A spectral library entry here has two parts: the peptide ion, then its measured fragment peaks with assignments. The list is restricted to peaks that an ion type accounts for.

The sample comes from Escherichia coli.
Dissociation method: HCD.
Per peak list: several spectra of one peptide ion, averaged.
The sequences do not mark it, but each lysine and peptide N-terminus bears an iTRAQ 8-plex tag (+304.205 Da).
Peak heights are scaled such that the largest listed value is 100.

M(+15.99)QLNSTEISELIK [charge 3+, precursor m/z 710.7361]
[101.072:10] immonium Q;[102.056:25] immonium E;[104.053:7] immonium M;[305.211:20] tag ion;[451.317:100] y1
[452.247:16] b1;[564.402:48] y2;[580.305:15] b2;[677.487:14] y3;[693.389:15] b3
[807.429:15] b4;[894.452:8] b5;[995.509:6] b6;[1060.565:8] b7-CH4SO;[1124.559:27] b7
Estimated probability: 0.99